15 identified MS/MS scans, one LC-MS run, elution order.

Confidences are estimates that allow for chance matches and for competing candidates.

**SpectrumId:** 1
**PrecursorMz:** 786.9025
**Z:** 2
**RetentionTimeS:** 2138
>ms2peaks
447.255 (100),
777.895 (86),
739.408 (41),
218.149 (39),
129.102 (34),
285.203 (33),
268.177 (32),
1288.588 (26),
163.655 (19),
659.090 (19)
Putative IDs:
* KRPLEDGQSDTQAK - highly likely
Fragment matches: {"129.102": "y1-H2O", "218.149": "y2", "268.177": "b2-NH3", "285.203": "b2", "447.255": "y4", "739.408": "b6", "777.895": "precursor-H2O 2+", "1288.588": "y12"}

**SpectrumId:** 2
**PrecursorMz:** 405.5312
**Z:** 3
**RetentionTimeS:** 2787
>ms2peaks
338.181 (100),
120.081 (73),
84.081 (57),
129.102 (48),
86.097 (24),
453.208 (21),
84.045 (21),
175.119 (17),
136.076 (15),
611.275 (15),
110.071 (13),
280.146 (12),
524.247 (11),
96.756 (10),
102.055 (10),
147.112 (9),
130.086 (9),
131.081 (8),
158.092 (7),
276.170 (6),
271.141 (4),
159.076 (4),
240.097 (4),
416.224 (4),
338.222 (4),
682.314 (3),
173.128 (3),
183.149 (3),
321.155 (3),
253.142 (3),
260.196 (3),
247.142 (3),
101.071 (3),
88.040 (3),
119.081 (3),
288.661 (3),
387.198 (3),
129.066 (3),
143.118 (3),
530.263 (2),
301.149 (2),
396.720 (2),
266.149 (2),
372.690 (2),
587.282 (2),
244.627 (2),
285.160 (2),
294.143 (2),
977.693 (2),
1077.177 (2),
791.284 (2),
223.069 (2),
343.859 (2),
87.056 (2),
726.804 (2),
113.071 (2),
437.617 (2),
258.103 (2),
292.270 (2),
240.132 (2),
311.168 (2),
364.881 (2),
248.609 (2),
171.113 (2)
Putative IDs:
* FKEQASADYR - almost certain
Fragment matches: {"84.045": "imm(E-H2O)", "84.081": "imm(K-NH3)", "88.040": "imm(D)", "101.071": "imm(Q)", "102.055": "imm(E)", "120.081": "imm(F)", "131.081": "int. AS-CO", "136.076": "imm(Y)", "158.092": "y1-NH3", "159.076": "int. AS", "175.119": "y1", "276.170": "b2", "294.143": "b5-NH3 2+", "321.155": "y2-NH3", "338.181": "y2", "372.690": "b7-H2O 2+", "387.198": "b3-H2O", "453.208": "y3", "524.247": "y4", "587.282": "b5-NH3", "611.275": "y5", "682.314": "y6"}

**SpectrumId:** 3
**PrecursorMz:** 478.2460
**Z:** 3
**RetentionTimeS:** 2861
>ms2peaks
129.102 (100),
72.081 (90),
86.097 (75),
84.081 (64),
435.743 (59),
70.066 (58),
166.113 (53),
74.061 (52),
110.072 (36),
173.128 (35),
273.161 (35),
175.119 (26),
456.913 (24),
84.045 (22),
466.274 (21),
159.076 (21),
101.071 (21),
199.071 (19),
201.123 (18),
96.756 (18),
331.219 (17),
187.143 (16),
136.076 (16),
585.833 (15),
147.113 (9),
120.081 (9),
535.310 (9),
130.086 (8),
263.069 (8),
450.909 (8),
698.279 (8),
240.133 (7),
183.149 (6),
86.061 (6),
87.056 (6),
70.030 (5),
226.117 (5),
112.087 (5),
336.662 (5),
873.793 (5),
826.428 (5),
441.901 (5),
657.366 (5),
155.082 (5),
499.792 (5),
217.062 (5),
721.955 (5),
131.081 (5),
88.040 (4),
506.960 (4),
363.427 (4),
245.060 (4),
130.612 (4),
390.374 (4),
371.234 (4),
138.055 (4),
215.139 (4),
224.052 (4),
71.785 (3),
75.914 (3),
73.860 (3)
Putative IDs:
* M[Oxidation]DTAKPIDVDRR - almost certain
Fragment matches: {"70.066": "imm(P)", "72.081": "imm(V)", "74.061": "imm(T)", "84.081": "imm(K-NH3)", "86.097": "imm(L/I)", "88.040": "imm(D)", "112.087": "imm(R-NH3)", "166.113": "y2 2+", "175.119": "y1", "199.071": "b2-CH4SO", "245.060": "b2-H2O", "263.069": "b2", "273.161": "y4 2+", "331.219": "y2", "435.743": "y7 2+", "456.913": "precursor-CH4SO 3+", "499.792": "y8 2+", "535.310": "y9 2+", "585.833": "y10 2+"}

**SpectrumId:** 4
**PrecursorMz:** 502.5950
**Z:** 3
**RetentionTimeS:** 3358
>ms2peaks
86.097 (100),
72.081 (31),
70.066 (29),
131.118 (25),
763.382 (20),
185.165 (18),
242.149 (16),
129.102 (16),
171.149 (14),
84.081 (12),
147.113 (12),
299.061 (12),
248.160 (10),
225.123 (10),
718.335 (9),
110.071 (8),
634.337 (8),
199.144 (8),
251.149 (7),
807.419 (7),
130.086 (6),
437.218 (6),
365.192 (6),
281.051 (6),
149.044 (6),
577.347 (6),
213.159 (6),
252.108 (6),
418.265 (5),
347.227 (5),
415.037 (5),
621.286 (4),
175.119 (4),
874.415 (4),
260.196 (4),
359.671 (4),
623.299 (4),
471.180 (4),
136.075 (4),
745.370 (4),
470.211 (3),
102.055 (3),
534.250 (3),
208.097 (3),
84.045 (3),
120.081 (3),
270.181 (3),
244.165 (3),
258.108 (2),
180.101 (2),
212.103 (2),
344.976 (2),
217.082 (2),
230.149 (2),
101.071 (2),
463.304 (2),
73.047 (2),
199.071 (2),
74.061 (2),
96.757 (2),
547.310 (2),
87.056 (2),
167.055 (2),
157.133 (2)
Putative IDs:
* VIIHNPNPSGNDTK - almost certain
Fragment matches: {"70.066": "imm(P)", "72.081": "imm(V)", "74.061": "y1 2+", "84.081": "imm(K-NH3)", "86.097": "imm(L/I)", "87.056": "imm(N)", "110.071": "imm(H)", "129.102": "y1-H2O", "130.086": "y1-NH3", "147.113": "y1", "185.165": "a2", "199.071": "int. DT-H2O", "212.103": "int. NP", "213.159": "b2", "217.082": "int. DT", "230.149": "y2-H2O", "248.160": "y2", "251.149": "int. IH", "252.108": "int. HN", "359.671": "y7 2+", "365.192": "int. IHN", "463.304": "b4", "471.180": "int. PSGND", "534.250": "y5", "577.347": "b5", "621.286": "y6", "718.335": "y7"}

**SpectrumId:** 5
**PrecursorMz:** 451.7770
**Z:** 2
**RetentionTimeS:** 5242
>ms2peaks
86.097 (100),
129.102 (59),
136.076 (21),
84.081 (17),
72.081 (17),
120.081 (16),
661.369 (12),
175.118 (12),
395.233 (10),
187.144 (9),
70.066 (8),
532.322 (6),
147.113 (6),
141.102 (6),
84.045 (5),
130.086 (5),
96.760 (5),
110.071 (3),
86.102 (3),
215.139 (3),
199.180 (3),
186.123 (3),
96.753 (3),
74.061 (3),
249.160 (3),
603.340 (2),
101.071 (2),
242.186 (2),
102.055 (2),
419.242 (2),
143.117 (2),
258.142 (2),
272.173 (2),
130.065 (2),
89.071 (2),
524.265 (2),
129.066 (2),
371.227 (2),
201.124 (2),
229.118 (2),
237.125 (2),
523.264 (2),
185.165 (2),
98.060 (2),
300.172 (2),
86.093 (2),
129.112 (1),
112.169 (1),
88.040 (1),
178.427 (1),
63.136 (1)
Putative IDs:
* IKELFPR - almost certain
Fragment matches: {"70.066": "imm(P)", "84.045": "imm(E-H2O)", "84.081": "imm(K-NH3)", "86.097": "imm(L/I)", "102.055": "imm(E)", "120.081": "imm(F)", "129.112": "imm(R)", "175.118": "y1", "242.186": "b2", "258.142": "int. KE", "272.173": "y2", "371.227": "b3", "395.233": "y6 2+", "419.242": "y3", "532.322": "y4", "661.369": "y5"}

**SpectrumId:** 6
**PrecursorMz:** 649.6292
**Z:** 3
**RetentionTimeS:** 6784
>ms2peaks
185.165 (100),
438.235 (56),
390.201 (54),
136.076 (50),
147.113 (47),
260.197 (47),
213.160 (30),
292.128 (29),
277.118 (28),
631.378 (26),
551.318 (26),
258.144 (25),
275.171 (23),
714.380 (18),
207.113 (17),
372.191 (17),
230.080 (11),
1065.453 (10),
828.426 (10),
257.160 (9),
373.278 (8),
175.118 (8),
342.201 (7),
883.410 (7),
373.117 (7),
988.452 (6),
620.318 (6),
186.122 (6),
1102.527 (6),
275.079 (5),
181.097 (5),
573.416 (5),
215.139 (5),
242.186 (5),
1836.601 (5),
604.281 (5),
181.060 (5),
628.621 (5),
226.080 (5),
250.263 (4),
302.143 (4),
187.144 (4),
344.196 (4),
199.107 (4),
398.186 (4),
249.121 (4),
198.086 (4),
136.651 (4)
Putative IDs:
* VIENM[Oxidation]QNNC[Carbamidomethyl]NYIYQK - almost certain
Fragment matches: {"136.076": "imm(Y)", "147.113": "y1", "185.165": "a2", "213.160": "b2", "257.160": "y2-H2O", "258.144": "y2-NH3", "275.079": "int. NC[Carbamidomethyl]", "275.171": "y2", "292.128": "int. YQ", "342.201": "b3", "438.235": "y3", "551.318": "y4", "714.380": "y5", "828.426": "y6", "988.452": "y7"}

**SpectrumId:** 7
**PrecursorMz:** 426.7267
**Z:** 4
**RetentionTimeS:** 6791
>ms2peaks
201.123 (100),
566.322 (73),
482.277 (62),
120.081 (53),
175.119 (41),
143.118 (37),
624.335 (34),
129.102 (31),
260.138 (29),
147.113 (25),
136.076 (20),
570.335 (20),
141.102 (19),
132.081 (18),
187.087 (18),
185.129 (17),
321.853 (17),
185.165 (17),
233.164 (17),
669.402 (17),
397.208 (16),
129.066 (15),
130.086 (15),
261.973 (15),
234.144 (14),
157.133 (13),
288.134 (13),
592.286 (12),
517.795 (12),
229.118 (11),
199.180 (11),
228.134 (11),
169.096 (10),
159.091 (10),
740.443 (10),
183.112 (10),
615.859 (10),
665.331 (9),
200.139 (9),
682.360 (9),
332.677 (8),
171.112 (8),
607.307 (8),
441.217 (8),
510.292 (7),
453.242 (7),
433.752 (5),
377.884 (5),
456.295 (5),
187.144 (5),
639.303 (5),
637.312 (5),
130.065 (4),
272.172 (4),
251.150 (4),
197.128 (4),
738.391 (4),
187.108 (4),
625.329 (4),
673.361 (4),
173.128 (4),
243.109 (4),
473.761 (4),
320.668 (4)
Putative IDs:
* TWADVPAPHRGEIVR - highly likely
Fragment matches: {"159.091": "imm(W)", "175.119": "y1", "260.138": "a2", "288.134": "b2", "321.853": "y8 3+", "377.884": "y10 3+", "433.752": "y7 2+", "473.761": "y8-NH3 2+", "482.277": "y8 2+", "517.795": "y9 2+", "566.322": "y10 2+", "615.859": "y11 2+"}
Likely interfering peptide: LAVNAIPR, 2+, precursor 427.27. Ions: b2 185.129, y2 272.172, y4 456.295, y5 570.335, y6 669.402, y7 740.443

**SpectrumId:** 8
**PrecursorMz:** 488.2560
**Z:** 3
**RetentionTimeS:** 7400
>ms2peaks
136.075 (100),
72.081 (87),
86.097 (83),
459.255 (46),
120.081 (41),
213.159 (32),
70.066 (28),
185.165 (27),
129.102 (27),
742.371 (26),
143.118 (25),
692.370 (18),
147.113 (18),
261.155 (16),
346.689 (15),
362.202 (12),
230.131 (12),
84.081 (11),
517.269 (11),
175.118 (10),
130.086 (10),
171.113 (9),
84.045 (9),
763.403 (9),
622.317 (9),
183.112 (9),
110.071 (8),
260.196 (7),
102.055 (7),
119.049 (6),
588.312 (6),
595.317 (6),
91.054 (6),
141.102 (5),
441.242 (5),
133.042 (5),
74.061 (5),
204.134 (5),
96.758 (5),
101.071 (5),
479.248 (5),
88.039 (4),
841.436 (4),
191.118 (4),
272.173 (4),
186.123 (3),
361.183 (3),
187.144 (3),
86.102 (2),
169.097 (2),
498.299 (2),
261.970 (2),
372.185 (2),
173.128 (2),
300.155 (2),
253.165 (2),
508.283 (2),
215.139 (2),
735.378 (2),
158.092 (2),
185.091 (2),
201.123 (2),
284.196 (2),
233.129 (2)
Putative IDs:
* IRIDEDVYPTGGK - almost certain
Fragment matches: {"70.066": "imm(P)", "72.081": "imm(V)", "74.061": "y1 2+", "84.045": "imm(E-H2O)", "84.081": "imm(K-NH3)", "86.097": "imm(L/I)", "88.039": "imm(D)", "102.055": "imm(E)", "129.102": "y1-H2O", "130.086": "y1-NH3", "136.075": "imm(Y)", "147.113": "y1", "186.123": "y2-H2O", "204.134": "y2", "230.131": "y5 2+", "253.165": "b2-NH3", "261.155": "y3", "362.202": "y4", "441.242": "y5-H2O", "459.255": "y5", "498.299": "b4", "622.317": "y6", "742.371": "b6", "841.436": "b7"}
Likely interfering peptide: VLAPSYIGR, 2+, precursor 488.28. Ions: y1 175.118, b2 213.159, b3 284.196, y4 508.283, y5 595.317, y6 692.370, y7 763.403

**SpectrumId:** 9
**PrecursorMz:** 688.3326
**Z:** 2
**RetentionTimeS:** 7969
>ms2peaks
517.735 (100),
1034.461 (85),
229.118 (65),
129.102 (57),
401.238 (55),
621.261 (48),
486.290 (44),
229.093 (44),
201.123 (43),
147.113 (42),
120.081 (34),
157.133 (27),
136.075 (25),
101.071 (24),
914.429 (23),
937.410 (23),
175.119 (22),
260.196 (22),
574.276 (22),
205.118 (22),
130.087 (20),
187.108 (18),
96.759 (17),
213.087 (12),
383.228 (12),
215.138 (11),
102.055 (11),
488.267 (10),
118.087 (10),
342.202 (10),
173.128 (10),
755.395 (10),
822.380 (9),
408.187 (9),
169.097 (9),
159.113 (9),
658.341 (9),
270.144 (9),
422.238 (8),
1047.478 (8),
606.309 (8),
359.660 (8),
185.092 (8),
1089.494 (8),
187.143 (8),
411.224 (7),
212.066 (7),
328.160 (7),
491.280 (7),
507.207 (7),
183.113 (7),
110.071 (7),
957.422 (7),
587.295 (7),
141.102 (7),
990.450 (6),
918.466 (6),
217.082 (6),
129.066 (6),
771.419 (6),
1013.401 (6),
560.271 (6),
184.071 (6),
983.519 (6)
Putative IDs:
* LDLPDSEDSGTVK - almost certain
Fragment matches: {"102.055": "imm(E)", "129.102": "y1-H2O", "130.087": "y1-NH3", "147.113": "y1", "201.123": "a2", "229.118": "b2", "342.202": "b3", "491.280": "y5", "517.735": "y10 2+", "574.276": "y11 2+", "606.309": "y6", "822.380": "y8", "937.410": "y9", "1034.461": "y10"}

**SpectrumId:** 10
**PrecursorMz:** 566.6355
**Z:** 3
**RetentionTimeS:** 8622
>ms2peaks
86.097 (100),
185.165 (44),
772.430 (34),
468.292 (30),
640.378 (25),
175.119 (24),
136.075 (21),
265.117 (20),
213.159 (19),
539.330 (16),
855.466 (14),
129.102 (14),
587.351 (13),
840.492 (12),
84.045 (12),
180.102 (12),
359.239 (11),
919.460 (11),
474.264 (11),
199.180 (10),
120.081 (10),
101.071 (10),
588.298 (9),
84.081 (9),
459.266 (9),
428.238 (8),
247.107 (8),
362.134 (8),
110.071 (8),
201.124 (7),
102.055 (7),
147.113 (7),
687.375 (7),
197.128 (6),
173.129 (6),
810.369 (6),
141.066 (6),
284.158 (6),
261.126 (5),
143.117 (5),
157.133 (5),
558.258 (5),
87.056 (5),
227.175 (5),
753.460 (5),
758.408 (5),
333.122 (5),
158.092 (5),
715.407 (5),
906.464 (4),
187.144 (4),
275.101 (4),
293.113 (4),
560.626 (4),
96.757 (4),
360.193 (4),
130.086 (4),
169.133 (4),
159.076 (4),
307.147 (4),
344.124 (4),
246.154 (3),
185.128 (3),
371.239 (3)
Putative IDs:
* QNLDRAEIAVEGLNR - highly likely
Fragment matches: {"84.045": "imm(E-H2O)", "86.097": "imm(L/I)", "87.056": "imm(N)", "101.071": "a1", "102.055": "imm(E)", "158.092": "y1-NH3", "175.119": "y1", "459.266": "y4", "560.626": "precursor-H2O 3+", "687.375": "y6", "758.408": "y7", "810.369": "b7-NH3"}
Likely interfering peptide: VLM[Oxidation]GQIDLAR, 2+, precursor 566.31. Ions: b2 213.159, y2 246.154, y3 359.239, b3 360.193, y4 474.264, y5 587.351, y6 715.407, y7 772.430

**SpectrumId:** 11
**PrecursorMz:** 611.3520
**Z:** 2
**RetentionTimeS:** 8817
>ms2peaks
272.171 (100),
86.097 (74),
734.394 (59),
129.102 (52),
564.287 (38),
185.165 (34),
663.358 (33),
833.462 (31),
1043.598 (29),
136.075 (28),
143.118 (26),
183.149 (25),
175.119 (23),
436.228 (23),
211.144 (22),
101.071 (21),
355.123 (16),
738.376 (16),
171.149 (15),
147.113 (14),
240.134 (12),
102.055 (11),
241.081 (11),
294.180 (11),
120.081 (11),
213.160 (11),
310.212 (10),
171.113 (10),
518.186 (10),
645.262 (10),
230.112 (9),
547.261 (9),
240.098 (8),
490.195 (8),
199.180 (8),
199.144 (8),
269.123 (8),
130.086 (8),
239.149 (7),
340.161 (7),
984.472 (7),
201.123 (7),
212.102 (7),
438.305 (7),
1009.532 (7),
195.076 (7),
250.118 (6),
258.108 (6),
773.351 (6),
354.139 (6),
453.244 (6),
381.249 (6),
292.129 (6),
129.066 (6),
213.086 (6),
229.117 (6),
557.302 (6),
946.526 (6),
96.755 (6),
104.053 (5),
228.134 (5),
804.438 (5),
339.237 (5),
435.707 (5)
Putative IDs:
* IVPGNALVADPR - highly likely
Fragment matches: {"86.097": "imm(L/I)", "175.119": "y1", "185.165": "a2", "213.160": "b2", "269.123": "int. PGN", "272.171": "y2", "310.212": "b3", "340.161": "int. PGNA", "453.244": "int. PGNAL", "557.302": "y5", "1009.532": "y10"}
Likely interfering peptide: QENYQKPLVAVQFNR, 3+, precursor 611.99. Ions: b2 258.108, y3 436.228, y4 564.287, y5 663.358, y6 734.394, y7 833.462, y9 1043.598

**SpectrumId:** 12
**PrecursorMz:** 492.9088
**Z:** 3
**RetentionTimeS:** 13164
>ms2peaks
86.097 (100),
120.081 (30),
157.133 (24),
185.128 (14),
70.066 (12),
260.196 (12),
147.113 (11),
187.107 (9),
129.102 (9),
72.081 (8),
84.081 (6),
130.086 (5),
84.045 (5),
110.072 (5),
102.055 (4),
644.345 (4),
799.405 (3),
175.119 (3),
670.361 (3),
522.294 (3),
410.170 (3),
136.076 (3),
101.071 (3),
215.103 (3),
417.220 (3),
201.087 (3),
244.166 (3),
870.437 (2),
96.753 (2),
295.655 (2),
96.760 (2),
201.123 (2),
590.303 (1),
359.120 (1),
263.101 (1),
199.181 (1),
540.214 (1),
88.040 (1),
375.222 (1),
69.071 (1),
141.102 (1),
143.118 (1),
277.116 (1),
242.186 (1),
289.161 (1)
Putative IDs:
* DVDDQIFNIQNR - highly likely
Fragment matches: {"72.081": "imm(V)", "84.045": "imm(Q-NH3)", "86.097": "imm(L/I)", "88.040": "a1", "101.071": "imm(Q)", "120.081": "imm(F)", "175.119": "y1", "187.107": "a2", "215.103": "b2", "289.161": "y2", "359.120": "int. DDQ", "417.220": "y3", "644.345": "y5"}

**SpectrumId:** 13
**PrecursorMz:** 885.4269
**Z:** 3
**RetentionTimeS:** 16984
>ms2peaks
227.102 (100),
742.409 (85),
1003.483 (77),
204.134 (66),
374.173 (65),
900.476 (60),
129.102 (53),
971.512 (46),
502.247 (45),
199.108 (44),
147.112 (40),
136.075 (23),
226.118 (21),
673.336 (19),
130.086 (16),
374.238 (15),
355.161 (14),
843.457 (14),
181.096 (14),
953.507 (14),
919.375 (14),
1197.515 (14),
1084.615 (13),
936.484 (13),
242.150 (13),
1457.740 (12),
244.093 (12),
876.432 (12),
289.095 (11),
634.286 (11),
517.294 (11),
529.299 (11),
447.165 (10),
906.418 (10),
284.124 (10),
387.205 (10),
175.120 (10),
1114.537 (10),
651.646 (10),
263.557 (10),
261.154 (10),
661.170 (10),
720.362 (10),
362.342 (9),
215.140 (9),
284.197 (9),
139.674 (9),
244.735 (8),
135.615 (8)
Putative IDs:
* AGSTNC[Carbamidomethyl]GAAFIM[Oxidation]PEFLAGTPQELQK - highly likely
Fragment matches: {"129.102": "y1-H2O", "130.086": "y1-NH3", "147.112": "y1", "242.150": "int. LAG", "289.095": "int. C[Carbamidomethyl]GA", "355.161": "int. PQE", "374.173": "int. PEF", "517.294": "y4", "742.409": "y6", "843.457": "y7", "900.476": "y8", "919.375": "b10-H2O", "953.507": "y9-H2O", "971.512": "y9", "1084.615": "y10", "1197.515": "b12", "1457.740": "y13"}

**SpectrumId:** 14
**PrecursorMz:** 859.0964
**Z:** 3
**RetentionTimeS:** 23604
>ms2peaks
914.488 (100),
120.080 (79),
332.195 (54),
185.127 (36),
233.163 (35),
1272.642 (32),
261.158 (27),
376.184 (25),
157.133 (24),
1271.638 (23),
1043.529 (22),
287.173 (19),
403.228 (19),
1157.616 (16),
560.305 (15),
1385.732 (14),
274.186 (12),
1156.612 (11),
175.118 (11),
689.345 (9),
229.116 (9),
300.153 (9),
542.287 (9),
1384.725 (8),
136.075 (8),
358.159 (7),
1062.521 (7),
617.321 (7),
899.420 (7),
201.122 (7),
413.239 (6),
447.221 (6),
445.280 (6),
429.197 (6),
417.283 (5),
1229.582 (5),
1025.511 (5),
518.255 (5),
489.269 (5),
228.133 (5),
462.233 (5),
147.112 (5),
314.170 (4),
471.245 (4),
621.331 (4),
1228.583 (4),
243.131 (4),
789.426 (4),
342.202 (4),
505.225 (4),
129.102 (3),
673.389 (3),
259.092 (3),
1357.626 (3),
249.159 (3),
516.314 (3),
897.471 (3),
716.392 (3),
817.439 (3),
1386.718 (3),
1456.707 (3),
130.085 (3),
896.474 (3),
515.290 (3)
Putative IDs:
* YINEHLSVSVEELGSEC[Carbamidomethyl]LINAAK - highly likely
Fragment matches: {"129.102": "y1-H2O", "130.085": "y1-NH3", "136.075": "imm(Y)", "147.112": "y1", "201.122": "y2-NH3", "249.159": "a2", "403.228": "y4", "516.314": "y5", "789.426": "y7", "1025.511": "b9-H2O", "1043.529": "b9", "1062.521": "y10", "1271.638": "b11", "1272.642": "b11 iso1"}
Likely interfering peptide: ALFIDLEPTVVDEVR, 2+, precursor 858.47. Ions: y1 175.118, b2 185.127, y2 274.186, b3 332.195, b4 445.280, y4 518.255, b5 560.305, y5 617.321, b6 673.389, y6 716.392, y7 817.439, y8 914.488, y10 1156.612, y12 1384.725

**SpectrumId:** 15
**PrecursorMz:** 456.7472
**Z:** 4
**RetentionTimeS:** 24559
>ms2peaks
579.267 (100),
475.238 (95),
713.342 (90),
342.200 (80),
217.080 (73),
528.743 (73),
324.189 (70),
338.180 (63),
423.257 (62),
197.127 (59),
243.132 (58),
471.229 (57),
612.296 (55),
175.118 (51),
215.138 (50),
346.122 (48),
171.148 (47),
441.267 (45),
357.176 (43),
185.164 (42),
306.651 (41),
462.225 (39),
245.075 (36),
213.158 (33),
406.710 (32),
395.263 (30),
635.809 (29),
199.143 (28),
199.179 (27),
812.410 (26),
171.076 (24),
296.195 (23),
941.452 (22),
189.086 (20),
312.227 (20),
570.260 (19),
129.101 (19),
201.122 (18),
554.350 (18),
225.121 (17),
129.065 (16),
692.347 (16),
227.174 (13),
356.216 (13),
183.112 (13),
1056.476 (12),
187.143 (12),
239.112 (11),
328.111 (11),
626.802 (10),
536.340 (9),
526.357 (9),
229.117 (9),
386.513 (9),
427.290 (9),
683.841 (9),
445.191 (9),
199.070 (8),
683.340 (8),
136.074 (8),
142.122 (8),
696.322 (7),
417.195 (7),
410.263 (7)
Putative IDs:
* ELVVLITDEVTHHYR - almost certain
Fragment matches: {"136.074": "imm(Y)", "171.148": "int. VV-CO", "175.118": "y1", "183.112": "int. VT-H2O", "185.164": "int. LV-CO", "189.086": "int. TD-CO", "199.070": "int. TD-H2O", "199.143": "int. VV", "199.179": "int. LI-CO", "201.122": "int. VT", "213.158": "int. LV", "215.138": "a2", "217.080": "int. TD", "225.121": "b2-H2O", "227.174": "int. LI", "229.117": "int. EV", "239.112": "int. TH", "243.132": "b2", "245.075": "int. DE", "306.651": "y4 2+", "312.227": "int. LVV", "324.189": "b3-H2O", "328.111": "int. TDE-H2O", "338.180": "y2", "342.200": "b3", "346.122": "int. TDE", "357.176": "y5 2+", "386.513": "y9 3+", "406.710": "y6 2+", "423.257": "b4-H2O", "427.290": "int. VLIT", "441.267": "b4", "445.191": "int. TDEV", "462.225": "y7-H2O 2+", "471.229": "y7 2+", "475.238": "y3", "526.357": "a5", "528.743": "y8 2+", "536.340": "b5-H2O", "554.350": "b5", "570.260": "y9-H2O 2+", "579.267": "y9 2+", "612.296": "y4", "626.802": "y10-H2O 2+", "635.809": "y10 2+", "683.340": "y11-H2O 2+", "683.841": "y11-NH3 2+", "692.347": "y11 2+", "696.322": "y5-NH3", "713.342": "y5", "812.410": "y6", "941.452": "y7", "1056.476": "y8"}

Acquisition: The sample was obtained from Trichoplax sp. H2. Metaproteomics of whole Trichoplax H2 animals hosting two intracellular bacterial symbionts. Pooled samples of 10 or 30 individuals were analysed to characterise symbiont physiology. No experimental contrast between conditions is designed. Recorded for this sample: material: whole animals. Enzyme: trypsin. Spectra were recorded on Q Exactive using HCD fragmentation.